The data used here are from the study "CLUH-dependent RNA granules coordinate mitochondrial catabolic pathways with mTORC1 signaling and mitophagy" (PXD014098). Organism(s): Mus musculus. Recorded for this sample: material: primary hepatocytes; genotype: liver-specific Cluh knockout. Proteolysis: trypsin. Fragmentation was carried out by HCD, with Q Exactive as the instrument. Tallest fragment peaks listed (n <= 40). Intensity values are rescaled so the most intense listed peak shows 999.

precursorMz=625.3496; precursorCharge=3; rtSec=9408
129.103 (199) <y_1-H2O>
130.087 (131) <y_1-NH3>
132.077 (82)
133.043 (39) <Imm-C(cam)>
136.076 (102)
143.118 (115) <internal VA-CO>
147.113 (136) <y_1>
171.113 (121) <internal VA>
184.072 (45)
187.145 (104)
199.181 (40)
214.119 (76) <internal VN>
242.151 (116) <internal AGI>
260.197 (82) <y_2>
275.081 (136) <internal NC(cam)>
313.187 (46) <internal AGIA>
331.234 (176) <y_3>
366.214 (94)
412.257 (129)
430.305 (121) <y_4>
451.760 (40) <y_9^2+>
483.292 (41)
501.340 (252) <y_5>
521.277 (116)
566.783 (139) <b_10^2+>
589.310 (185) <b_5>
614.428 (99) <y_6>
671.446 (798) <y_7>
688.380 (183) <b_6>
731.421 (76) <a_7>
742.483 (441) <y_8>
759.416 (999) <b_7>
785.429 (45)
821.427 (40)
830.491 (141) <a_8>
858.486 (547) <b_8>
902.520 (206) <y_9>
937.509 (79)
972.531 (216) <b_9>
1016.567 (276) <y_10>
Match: FGRIDVAVNC(cam)AGIAVAIK
Conf.: confident
Molecular formula: C83H140N24O23S
Calculated mass: 1873.0244 Da
Precursor error: +1.4 ppm
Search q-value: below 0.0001
Source protein: 3-hydroxyacyl-CoA dehydrogenase type-2 (Hsd17b10, O08756)
Organism: Mus musculus
Precursor neutral mass: 1873.027 Da
Order not fixed by the main ion series: F1-D5